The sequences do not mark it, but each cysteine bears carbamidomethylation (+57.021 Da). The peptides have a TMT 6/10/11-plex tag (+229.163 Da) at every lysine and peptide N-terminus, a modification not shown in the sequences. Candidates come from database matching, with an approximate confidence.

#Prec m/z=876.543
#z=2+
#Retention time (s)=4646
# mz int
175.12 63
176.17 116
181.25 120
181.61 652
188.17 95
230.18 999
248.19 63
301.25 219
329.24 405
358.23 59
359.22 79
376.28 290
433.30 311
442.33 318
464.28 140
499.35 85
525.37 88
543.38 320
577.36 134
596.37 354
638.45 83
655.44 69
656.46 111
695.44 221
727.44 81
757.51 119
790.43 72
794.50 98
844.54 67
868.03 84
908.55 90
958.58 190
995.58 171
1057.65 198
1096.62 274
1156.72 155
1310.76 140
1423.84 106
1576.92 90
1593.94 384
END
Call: VLTITSNVVYGK (confidence 0.99)
Modified residues: only the fixed ones; Formula: C75[13C]8H140N16[15N]2O22; Theoretical neutral mass: 1751.0599 Da; Explained intensity: 57%; Cleavages seen: 11 of 11; Taxon: Escherichia coli; Neutral mass: 1751.071 Da; Termini: one end was not made by the enzyme
Peak annotations:
y_1: 376.28
y_2: 433.30
y_3: 596.37
y_4: 695.44
y_5: 794.50
y_6: 908.55
y_7: 995.58
y_8: 1096.62
y_10: 1310.76
y_11: 1423.84
b_1: 329.24
b_2: 442.33
b_3: 543.38
b_4: 656.46
b_5: 757.51
b_6: 844.54
b_7: 958.58
b_8: 1057.65
b_9: 1156.72
b_3-H2O: 525.37
b_4-H2O: 638.45
a_1: 301.25
precursor-NH3++: 868.03

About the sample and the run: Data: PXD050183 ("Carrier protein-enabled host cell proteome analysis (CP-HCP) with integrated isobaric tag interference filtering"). The sample was obtained from Escherichia coli. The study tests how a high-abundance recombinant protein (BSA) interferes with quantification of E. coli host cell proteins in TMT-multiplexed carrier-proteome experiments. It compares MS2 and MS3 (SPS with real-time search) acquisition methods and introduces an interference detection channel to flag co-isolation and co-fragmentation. Conditions of this sample: strain: DH5-alpha; material: cell lysate digest; medium: LB broth. The peptides result from digestion with trypsin. Acquisition details: instrument Orbitrap Fusion, fragmentation HCD.